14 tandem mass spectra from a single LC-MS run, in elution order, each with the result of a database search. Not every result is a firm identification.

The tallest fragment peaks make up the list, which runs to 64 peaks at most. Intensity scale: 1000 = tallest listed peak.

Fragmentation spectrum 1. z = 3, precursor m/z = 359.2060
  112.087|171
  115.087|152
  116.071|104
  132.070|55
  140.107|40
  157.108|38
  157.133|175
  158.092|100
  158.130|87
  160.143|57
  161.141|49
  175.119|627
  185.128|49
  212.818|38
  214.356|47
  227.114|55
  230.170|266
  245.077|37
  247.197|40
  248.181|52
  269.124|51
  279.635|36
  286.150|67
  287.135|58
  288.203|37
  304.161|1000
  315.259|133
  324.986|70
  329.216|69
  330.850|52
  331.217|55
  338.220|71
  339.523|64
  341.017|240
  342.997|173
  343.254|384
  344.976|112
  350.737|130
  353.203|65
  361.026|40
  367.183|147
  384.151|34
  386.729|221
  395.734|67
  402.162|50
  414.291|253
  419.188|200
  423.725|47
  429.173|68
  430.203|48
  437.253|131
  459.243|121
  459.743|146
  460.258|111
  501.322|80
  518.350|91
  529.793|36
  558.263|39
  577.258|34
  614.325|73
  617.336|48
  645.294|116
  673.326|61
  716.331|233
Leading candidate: [+229.1629]-IASRDER
Assignment confidence: 0.95
Theoretical neutral mass: 1074.5985 Da | Order not shown by the fragments: none
Labelled peaks: imm. R-NH3 = 112.087, y1-H2O+ = 157.108, y1-NH3+ = 158.092, y1+ = 175.119, tag ion = 230.170, DE internal = 245.077, y4-NH3++ = 279.635, y2-H2O+ = 286.150, y2-NH3+ = 287.135, y2+ = 304.161, a1+ = 315.259, b4++ = 329.216, b1+ = 343.254, precursor-H2O+++ = 353.203, y6++ = 367.183, b5++ = 386.729, y3-NH3+ = 402.162, b2+ = 414.291, y3+ = 419.188, ASRD internal = 430.203, b3+ = 501.322, y4-NH3+ = 558.263, y5-NH3+ = 645.294, y6-NH3+ = 716.331

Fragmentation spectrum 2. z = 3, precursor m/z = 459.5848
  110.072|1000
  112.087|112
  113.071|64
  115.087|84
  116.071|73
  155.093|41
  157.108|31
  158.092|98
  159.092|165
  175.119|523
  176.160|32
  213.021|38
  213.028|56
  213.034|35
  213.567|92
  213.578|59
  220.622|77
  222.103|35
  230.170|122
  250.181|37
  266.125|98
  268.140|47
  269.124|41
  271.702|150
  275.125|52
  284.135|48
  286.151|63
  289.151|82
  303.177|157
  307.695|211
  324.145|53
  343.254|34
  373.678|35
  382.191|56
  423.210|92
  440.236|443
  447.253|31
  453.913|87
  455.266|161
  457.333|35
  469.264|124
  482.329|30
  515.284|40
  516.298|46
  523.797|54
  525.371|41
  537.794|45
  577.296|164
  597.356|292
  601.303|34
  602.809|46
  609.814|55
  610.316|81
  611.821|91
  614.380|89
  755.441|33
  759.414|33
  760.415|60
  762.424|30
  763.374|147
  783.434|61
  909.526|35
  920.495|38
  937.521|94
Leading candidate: [+229.1629]-LRDGASNMQR
Assignment confidence: 0.50
Labelled peaks: imm. R-NH3 = 112.087, y1-H2O+ = 157.108, y1-NH3+ = 158.092, y1+ = 175.119, tag ion = 230.170, b2++ = 250.181, y2-NH3+ = 286.151, y2+ = 303.177, b3++ = 307.695, b1+ = 343.254, b2-NH3+ = 482.329, b3-NH3+ = 597.356, b3+ = 614.380

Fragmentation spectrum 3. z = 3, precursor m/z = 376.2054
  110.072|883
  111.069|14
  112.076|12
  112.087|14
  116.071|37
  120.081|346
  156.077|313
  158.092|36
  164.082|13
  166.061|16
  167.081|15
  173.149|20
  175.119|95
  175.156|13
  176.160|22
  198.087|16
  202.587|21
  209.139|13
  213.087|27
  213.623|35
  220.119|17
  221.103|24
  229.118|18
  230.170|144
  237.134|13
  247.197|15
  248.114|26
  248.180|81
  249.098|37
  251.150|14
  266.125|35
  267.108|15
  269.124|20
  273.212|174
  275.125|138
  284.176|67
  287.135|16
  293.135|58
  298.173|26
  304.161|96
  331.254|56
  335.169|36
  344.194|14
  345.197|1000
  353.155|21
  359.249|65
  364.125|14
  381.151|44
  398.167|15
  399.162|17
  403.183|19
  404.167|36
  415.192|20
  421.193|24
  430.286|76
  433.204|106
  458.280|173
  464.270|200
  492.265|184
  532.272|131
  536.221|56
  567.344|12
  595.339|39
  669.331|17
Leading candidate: [+229.1629]-DLHVEER
Assignment confidence: 0.90
Theoretical neutral mass: 1125.5981 Da | Order not shown by the fragments: none
Labelled peaks: imm. H = 110.072, imm. R-NH3 = 112.087, y1-NH3+ = 158.092, y1+ = 175.119, HV-CO internal = 209.139, VE internal = 229.118, tag ion = 230.170, HV internal = 237.134, LH internal = 251.150, y2-NH3+ = 287.135, b3++ = 298.173, y2+ = 304.161, y5++ = 335.169, b1+ = 345.197, y3-H2O+ = 415.192, a2+ = 430.286, y3+ = 433.204, b2+ = 458.280, y4+ = 532.272, a3+ = 567.344, b3+ = 595.339, y5+ = 669.331

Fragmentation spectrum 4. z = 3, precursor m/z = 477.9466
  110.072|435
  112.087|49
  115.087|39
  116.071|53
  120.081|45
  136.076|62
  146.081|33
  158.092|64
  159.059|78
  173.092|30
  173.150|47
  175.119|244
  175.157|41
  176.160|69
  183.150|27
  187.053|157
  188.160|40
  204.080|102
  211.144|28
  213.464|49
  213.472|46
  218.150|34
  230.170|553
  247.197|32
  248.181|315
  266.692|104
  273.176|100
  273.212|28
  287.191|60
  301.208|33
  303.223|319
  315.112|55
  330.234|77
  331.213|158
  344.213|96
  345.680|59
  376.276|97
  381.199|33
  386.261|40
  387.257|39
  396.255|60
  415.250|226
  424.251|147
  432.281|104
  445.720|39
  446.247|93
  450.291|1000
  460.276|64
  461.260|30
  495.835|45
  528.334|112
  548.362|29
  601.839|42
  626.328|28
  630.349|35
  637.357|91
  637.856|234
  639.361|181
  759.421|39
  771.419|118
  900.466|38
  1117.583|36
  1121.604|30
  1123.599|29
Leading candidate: unassigned

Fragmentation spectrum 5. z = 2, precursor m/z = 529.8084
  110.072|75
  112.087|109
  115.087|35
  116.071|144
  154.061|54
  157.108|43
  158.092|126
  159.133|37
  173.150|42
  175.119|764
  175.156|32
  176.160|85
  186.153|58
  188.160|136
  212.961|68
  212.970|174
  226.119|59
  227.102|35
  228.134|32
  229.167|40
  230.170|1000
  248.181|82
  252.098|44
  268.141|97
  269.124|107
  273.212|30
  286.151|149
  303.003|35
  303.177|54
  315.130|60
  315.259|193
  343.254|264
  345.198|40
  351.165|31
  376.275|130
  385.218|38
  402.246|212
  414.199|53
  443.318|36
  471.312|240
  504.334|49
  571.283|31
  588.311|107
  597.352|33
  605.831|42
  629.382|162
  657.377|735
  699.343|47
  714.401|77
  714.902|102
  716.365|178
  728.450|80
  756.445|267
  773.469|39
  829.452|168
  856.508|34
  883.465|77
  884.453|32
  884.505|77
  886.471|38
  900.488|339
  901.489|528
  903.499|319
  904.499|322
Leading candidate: [+229.1629]-LQGEVQR
Assignment confidence: 0.75
Labelled peaks: imm. R-NH3 = 112.087, y1-H2O+ = 157.108, y1-NH3+ = 158.092, y1+ = 175.119, tag ion = 230.170, y2-NH3+ = 286.151, y2+ = 303.177, QGE internal = 315.130, a1+ = 315.259, b1+ = 343.254, y3-NH3+ = 385.218, y3+ = 402.246, QGEV internal = 414.199, a2+ = 443.318, b2+ = 471.312, y5-NH3+ = 571.283, y5+ = 588.311, a4+ = 629.382, b4+ = 657.377, y6-NH3+ = 699.343, y6+ = 716.365, a5+ = 728.450, b5+ = 756.445, a6+ = 856.508, b6+ = 884.505

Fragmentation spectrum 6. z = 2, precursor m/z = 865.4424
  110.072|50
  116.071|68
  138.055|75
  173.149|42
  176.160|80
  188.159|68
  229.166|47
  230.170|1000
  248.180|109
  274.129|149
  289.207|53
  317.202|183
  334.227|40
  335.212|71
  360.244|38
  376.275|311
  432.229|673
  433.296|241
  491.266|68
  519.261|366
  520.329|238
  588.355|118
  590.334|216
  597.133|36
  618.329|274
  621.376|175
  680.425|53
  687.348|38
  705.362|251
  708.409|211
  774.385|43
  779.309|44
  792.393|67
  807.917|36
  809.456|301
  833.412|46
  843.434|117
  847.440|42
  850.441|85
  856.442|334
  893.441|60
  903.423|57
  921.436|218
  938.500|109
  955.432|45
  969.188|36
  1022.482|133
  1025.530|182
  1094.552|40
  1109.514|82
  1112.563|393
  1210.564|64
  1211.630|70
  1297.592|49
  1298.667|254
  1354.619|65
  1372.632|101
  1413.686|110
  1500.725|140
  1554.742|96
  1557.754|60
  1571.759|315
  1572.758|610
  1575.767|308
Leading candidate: [+229.1629]-SDSVSSETSTSGK[+229.1629]
Assignment confidence: 0.99
Theoretical neutral mass: 1728.8783 Da | Protein's organism: Equus caballus | Order not shown by the fragments: none
Labelled peaks: tag ion = 230.170, a1+ = 289.207, b1+ = 317.202, y1+ = 376.275, b2+ = 432.229, y2+ = 433.296, a3+ = 491.266, b3+ = 519.261, y3+ = 520.329, a4+ = 590.334, b4+ = 618.329, y4+ = 621.376, b5-H2O+ = 687.348, b5+ = 705.362, y5+ = 708.409, b6-H2O+ = 774.385, b6+ = 792.393, y6+ = 809.456, precursor-H2O++ = 856.442, a7+ = 893.441, b7-H2O+ = 903.423, b7+ = 921.436, y7+ = 938.500, b8+ = 1022.482, y8+ = 1025.530, y9-H2O+ = 1094.552, b9+ = 1109.514, y9+ = 1112.563, b10+ = 1210.564, y10+ = 1211.630, b11+ = 1297.592, y11+ = 1298.667, b12+ = 1354.619, y12+ = 1413.686

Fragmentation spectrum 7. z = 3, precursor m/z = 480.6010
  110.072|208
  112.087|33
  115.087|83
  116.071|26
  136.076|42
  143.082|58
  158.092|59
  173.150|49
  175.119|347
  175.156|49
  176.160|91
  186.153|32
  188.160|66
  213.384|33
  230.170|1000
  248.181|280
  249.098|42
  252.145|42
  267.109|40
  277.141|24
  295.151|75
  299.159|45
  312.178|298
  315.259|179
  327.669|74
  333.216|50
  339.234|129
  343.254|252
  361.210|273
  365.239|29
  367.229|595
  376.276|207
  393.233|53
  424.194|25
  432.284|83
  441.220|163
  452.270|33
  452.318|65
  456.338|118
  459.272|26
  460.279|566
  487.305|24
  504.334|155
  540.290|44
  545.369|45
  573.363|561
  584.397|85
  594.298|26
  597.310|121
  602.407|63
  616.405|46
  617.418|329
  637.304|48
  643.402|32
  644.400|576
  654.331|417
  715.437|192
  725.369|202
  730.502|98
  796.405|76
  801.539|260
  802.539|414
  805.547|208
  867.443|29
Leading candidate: [+229.1629]-LQLEEERHR picked at isotope +1
Assignment confidence: 0.85
Theoretical neutral mass: 1437.7891 Da | Order not shown by the fragments: Q2-L3, E4-R7
Labelled peaks: imm. H = 110.072, imm. R-NH3 = 112.087, y1-NH3+ = 158.092, y1+ = 175.119, tag ion = 230.170, y2-NH3+ = 295.151, y2+ = 312.178, a1+ = 315.259, b1+ = 343.254, b3+ = 584.397

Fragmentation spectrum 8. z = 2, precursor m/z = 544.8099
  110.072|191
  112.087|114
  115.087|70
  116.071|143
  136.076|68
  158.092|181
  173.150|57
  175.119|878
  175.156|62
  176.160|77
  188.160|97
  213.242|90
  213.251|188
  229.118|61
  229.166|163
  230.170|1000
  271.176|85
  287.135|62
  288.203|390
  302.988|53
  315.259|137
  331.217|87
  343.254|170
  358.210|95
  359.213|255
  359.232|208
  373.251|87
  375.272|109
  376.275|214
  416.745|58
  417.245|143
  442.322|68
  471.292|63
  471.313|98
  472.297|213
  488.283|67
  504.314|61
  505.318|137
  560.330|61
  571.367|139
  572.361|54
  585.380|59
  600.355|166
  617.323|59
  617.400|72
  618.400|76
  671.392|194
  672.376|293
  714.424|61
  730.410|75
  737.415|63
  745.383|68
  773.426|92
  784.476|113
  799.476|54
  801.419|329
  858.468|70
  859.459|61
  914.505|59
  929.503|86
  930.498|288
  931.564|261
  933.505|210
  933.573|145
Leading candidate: [+229.1629]-QINESLR
Assignment confidence: 0.85
Theoretical neutral mass: 1087.6189 Da | Protein's organism: Equus caballus | Order not shown by the fragments: Q1-I2, N3-S5
Labelled peaks: imm. R-NH3 = 112.087, y1-NH3+ = 158.092, y1+ = 175.119, tag ion = 230.170, y2-NH3+ = 271.176, y2+ = 288.203, y3-NH3+ = 358.210, b2+ = 471.313, a5+ = 773.426, b5+ = 801.419, b6+ = 914.505
Likely co-fragmented peptide: [+229.1629]-ELAEELR, charge 2, m/z 544.81; its peaks: y3+ = 417.245, b2+ = 472.297, y5+ = 617.323, b4+ = 672.376, y6+ = 730.410

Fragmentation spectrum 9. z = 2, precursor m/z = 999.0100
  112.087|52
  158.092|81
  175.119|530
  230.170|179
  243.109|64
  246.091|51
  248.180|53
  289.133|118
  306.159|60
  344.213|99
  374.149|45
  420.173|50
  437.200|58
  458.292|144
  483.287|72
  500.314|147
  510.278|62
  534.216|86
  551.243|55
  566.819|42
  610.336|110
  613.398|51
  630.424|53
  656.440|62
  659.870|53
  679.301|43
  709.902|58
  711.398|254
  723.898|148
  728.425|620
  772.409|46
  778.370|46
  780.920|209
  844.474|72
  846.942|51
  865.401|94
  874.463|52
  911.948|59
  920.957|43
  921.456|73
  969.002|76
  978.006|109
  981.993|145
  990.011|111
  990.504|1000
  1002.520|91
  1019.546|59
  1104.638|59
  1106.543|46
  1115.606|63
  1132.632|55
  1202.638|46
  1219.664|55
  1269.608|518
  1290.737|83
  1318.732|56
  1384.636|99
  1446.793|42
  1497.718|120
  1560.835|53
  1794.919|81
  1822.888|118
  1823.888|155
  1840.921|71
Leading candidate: [+229.1629]-NRLDYQISVQNMMR
Assignment confidence: 0.99
Theoretical neutral mass: 1996.0185 Da | Order not shown by the fragments: none
Labelled peaks: imm. R-NH3 = 112.087, y1-NH3+ = 158.092, y1+ = 175.119, tag ion = 230.170, QN internal = 243.109, NM internal = 246.091, y2-NH3+ = 289.133, y2+ = 306.159, b1+ = 344.213, QNM internal = 374.149, y3-NH3+ = 420.173, y3+ = 437.200, b2-NH3+ = 483.287, b2+ = 500.314, y4-NH3+ = 534.216, y4+ = 551.243, b7++ = 566.819, b8++ = 610.336, b3+ = 613.398, b9++ = 659.870, y5+ = 679.301, b4-NH3+ = 711.398, b10++ = 723.898, b4+ = 728.425, b11-NH3++ = 772.409, y6+ = 778.370, b11++ = 780.920, y7+ = 865.401, b5-NH3+ = 874.463, precursor-H2O++ = 990.011, precursor-NH3++ = 990.504, b6-NH3+ = 1002.520, b6+ = 1019.546, a7+ = 1104.638, y9+ = 1106.543, b7-NH3+ = 1115.606, b7+ = 1132.632, b8-NH3+ = 1202.638, b8+ = 1219.664, y10+ = 1269.608, a9+ = 1290.737, b9+ = 1318.732, y11+ = 1384.636, b10+ = 1446.793, y12+ = 1497.718, b11+ = 1560.835

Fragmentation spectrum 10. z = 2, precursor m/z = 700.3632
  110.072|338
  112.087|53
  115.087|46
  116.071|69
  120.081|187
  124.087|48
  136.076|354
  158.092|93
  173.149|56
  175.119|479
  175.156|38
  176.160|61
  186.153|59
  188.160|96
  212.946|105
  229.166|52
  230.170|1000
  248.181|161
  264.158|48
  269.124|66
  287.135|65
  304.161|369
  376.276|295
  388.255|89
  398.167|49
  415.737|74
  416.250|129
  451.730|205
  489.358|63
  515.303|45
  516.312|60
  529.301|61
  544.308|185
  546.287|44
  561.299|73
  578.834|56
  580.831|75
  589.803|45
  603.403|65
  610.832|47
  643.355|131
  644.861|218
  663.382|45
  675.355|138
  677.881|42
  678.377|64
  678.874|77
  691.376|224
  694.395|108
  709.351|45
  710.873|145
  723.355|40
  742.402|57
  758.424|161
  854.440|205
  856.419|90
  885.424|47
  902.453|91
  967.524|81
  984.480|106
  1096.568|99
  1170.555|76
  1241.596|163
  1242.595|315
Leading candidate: [+229.1629]-WQFYQNQR picked at isotope +1
Assignment confidence: 0.90
Theoretical neutral mass: 1397.7043 Da | Order not shown by the fragments: Q5-Q7
Labelled peaks: imm. R-NH3 = 112.087, imm. F = 120.081, imm. Y = 136.076, y1-NH3+ = 158.092, y1+ = 175.119, tag ion = 230.170, a1+ = 388.255, b1+ = 416.250, a2+ = 516.312, b2+ = 544.308, a3+ = 663.382, b3+ = 691.376, b4+ = 854.440

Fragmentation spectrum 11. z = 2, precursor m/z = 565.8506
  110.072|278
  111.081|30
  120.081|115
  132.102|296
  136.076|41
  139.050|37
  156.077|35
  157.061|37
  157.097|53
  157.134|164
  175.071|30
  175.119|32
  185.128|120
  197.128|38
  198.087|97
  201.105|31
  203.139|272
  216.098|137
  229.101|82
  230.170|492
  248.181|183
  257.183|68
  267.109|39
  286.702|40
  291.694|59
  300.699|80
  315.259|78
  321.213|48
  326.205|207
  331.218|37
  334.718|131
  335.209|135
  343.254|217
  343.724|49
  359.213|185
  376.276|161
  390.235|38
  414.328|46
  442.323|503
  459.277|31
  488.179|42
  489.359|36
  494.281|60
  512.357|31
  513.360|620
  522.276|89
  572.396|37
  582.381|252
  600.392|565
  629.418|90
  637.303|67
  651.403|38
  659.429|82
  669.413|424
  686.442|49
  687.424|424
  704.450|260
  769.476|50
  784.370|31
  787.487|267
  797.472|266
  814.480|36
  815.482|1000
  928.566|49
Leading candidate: [+229.1629]-LGRETGRL
Assignment confidence: 0.45
Labelled peaks: y1+ = 132.102, tag ion = 230.170, a1+ = 315.259, b1+ = 343.254

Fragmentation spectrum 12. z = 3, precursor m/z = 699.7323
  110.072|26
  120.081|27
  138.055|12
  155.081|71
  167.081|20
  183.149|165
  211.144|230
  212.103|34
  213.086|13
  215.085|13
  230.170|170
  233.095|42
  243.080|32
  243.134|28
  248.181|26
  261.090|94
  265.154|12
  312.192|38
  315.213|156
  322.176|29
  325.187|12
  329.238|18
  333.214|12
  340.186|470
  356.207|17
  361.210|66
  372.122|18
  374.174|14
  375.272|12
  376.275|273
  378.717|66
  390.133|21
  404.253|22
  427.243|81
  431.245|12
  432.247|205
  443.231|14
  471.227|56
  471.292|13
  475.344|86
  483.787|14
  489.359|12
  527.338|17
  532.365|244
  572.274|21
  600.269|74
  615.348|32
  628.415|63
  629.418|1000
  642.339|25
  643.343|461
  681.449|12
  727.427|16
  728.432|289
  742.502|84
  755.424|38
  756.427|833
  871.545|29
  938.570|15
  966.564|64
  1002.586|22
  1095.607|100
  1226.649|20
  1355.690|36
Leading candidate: [+229.1629]-FDHALVSVQQGPRGK[+229.1629]
Assignment confidence: 0.55
Labelled peaks: imm. H = 110.072, imm. F = 120.081, tag ion = 230.170, y1+ = 376.275, y6+ = 871.545, b9+ = 1226.649

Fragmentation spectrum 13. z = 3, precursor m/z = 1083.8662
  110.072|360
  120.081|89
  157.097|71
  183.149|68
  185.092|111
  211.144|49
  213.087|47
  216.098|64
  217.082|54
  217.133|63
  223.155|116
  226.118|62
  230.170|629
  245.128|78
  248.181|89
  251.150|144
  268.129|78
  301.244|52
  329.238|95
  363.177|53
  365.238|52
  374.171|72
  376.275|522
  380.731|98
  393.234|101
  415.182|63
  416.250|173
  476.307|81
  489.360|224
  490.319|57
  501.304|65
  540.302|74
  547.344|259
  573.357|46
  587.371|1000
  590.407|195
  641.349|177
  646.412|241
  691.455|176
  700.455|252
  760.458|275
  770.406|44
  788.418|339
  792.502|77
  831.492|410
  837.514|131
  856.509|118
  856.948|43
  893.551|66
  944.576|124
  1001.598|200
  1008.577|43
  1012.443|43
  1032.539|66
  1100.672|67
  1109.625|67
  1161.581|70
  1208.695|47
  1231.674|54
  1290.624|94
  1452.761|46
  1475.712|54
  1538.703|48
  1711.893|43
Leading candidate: [+229.1629]-YFTFPFEEM[+15.9949]TPSTEESMIHLPNK[+229.1629]
Assignment confidence: 0.85
Other possibilities: [+229.1629]-YFTFPFEEMTPSTEESM[+15.9949]IHLPNK[+229.1629] (prob. 0.10)
Theoretical neutral mass: 3248.5816 Da | Protein's organism: Equus caballus | Order not shown by the fragments: P5-F6, M9-T10, P11-I18
Labelled peaks, taking the likeliest candidate: imm. H = 110.072, imm. F = 120.081, tag ion = 230.170, a1+ = 365.238, PFE internal = 374.171, y1+ = 376.275, b1+ = 393.234, PSTE internal = 415.182, y2+ = 490.319, b2+ = 540.302, y3+ = 587.371, b3+ = 641.349, y4+ = 700.455, b4-H2O+ = 770.406, b4+ = 788.418, y5+ = 837.514, b6+ = 1032.539, b7+ = 1161.581, b8+ = 1290.624, b10+ = 1538.703, y13+ = 1711.893

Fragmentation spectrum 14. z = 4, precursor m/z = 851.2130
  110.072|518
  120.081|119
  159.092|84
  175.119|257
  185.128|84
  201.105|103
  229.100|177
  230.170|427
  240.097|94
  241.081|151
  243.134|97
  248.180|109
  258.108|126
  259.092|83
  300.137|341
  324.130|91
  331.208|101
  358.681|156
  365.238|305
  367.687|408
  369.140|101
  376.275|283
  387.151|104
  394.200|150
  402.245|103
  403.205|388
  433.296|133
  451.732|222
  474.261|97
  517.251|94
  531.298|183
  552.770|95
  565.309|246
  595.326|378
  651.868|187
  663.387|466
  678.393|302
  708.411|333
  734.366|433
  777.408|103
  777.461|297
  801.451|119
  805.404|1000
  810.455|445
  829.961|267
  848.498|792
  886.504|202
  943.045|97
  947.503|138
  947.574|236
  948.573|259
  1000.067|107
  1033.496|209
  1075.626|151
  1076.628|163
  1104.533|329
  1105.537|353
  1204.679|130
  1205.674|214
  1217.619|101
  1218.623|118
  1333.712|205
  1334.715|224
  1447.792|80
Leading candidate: [+229.1629]-SVDGK[+229.1629]EDLIWGLLNQAQEHFGTEK[+229.1629]
Assignment confidence: 0.99
Theoretical neutral mass: 3400.8236 Da | Order not shown by the fragments: S1-D3, G4-D7, Q15-E18, G21-E23
Labelled peaks: imm. H = 110.072, imm. F = 120.081, imm. W = 159.092, tag ion = 230.170, y1+ = 376.275, y6++ = 474.261, b3+ = 531.298, b7++ = 595.326, b8++ = 651.868, y4+ = 663.387, b9++ = 708.411, b10++ = 801.451, y5+ = 810.455, b11++ = 829.961, b12++ = 886.504, b13++ = 943.045, b14++ = 1000.067

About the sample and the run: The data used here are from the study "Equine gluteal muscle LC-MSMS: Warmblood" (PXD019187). Derived from Equus caballus. Snap-frozen gluteal muscle in RIPA buffer; FASP trypsin digest; C18 desalting; TMT10 labelling, pooled; OFFGEL fractionation into 12 fractions; EASY-nLC 1200 C18 nano-LC; Q Exactive HF-X, top 20 HCD. Conditions of this sample: strain: Warmblood; material: gluteus medius muscle; mixed groups: myofibrillar myopathy and control horses in one TMT10 set; extract: RIPA buffer protein extract, tryptic peptides. Enzymatic digestion was performed using trypsin.